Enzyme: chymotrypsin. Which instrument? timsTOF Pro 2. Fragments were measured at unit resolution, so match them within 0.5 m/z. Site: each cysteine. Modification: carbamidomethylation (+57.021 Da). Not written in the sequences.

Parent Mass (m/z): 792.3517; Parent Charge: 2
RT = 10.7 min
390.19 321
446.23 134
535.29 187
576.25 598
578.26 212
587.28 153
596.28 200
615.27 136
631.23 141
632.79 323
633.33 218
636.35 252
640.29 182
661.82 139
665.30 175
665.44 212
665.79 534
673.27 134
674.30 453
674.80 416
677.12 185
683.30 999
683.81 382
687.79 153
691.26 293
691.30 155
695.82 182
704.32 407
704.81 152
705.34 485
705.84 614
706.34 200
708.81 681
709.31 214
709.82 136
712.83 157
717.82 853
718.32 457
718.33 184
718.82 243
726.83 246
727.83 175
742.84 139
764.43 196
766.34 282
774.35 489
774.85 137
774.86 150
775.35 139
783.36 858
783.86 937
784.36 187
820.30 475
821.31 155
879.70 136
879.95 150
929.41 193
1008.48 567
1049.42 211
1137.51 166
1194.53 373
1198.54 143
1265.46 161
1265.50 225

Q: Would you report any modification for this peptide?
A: No reportable modification.

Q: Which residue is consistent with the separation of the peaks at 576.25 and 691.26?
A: Gap 115.01: aspartate (D), residue mass 115.03.

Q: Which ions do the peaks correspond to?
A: 683.30: b13 2+, 783.36: prec-H2O 2+, 576.25: b6, 1008.48: y9, 705.34: y13 2+, 820.30: b8, 1194.53: y11, 632.79: b12 2+, 390.19: b4, 691.26: b7, 636.35: y6, 1049.42: b10, 764.43: y7, 535.29: y5, 1137.51: y10, 821.31: b8 13C, 661.82: y12 2+, 673.27: b7-H2O

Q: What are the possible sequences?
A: SSSQGEDEKTSQTSL
ID confidence: 0.99

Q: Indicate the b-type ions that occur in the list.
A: b4, b6, b7, b8, b10, b12 and b13.